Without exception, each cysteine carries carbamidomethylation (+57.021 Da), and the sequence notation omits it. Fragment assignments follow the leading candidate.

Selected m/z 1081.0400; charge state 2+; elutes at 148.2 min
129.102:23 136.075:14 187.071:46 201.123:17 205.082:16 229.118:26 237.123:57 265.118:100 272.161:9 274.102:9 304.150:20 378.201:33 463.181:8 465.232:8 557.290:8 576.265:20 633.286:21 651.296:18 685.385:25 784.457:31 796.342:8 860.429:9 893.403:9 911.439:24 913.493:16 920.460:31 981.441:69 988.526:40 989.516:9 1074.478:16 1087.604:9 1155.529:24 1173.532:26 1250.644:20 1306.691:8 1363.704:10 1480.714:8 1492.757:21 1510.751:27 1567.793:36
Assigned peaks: 205.082: y2 +EG | 304.150: y3 +V | 860.429: y9 | 988.526: y10 +K | 1087.604: y11 +V | 1250.644: y12 +Y | 1510.751: y14 +PY | 1567.793: y15 +G | 265.118: b2 +TY | 378.201: b3 +L | 465.232: b4 +S | 651.296: b6 +EG | 1074.478: b9 +PYY | 1173.532: b10 +V | 187.071: y2-H2O | 1492.757: y14-H2O | 576.265: b5-H2O | 633.286: b6-H2O | 893.403: b8-H2O | 1155.529: b10-H2O | 1480.714: b13-NH3 | 920.460: b17-H2O^2 | 237.123: a2 | 201.123: int LS | 229.118: int VE | 272.161: int TAV | 274.102: int SEG | 557.290: int PVSTTA | 136.075: Imm-Y
Ranked matches:
  TYLSEGPYYVKPVSTTAVEG | 99%
PTMs: none
Molecular formula: C99H149N21O33
Calculated mass: 2160.0627 Da
Intensity explained: 75%
Bonds covered: 11 of 19
Protein match: 26S proteasome non-ATPase regulatory subunit 5 (PSMD5, Q16401)
Location: 483-502
Measured neutral mass: 2160.065 Da
Residues the ladder does not order: T1-Y2, P7-Y8, P12-A17, E19-G20

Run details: The sample was sourced from Homo sapiens. Spectra were acquired by HCD fragmentation.